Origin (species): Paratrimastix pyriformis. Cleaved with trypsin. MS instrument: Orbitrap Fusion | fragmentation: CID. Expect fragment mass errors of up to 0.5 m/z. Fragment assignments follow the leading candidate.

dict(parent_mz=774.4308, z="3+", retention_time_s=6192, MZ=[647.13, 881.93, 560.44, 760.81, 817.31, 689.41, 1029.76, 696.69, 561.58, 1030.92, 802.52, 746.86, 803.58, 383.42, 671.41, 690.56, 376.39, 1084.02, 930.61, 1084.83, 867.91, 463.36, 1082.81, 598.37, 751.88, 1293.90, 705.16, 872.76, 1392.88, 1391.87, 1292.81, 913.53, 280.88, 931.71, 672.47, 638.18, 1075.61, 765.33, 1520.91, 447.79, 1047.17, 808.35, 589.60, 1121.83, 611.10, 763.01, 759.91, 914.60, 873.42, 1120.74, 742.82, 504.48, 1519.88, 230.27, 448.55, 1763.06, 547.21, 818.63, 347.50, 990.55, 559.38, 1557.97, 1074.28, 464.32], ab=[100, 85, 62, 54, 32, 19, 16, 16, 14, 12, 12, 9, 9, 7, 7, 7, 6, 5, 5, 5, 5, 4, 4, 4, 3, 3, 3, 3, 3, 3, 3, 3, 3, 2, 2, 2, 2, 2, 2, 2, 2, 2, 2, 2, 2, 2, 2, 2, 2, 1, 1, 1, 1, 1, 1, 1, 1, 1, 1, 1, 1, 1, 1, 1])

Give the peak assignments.
mz,ion
376.39,y1 +K(+229.16)
463.36,y2 +S
560.44,y3 +P
280.88,y3 2+
689.41,y4 +E
802.52,y5 +I
930.61,y6 +Q
1029.76,y7 +V
383.42,b4 2+
1292.81,b9
647.13,b9 2+
1391.87,b10 +V
696.69,b10 2+
1519.88,b11 +Q
760.81,b11 2+
817.31,b12 2+ +I
881.93,b13 2+ +E
671.41,y4-H2O
913.53,y6-NH3
464.32,y2 isotope
561.58,y3 isotope
690.56,y4 isotope
914.60,y6-NH3 isotope
931.71,y6 isotope
1030.92,y7 isotope
1392.88,b10 isotope

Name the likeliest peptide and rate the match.
1. (+229.16)-TYRDELLGDVQIEPSK(+229.16): 0.99

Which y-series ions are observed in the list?
y1, y2, y3, y4, y5, y6 and y7.

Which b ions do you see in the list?
b4, b9, b10, b11, b12 and b13.

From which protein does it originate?
Elongation factor 2 (PAPYR_8680, A0ABQ8UCI6), residues 252 to 267; the same sequence is also encoded elsewhere (other genes: 1).

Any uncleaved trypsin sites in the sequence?
1: after R3.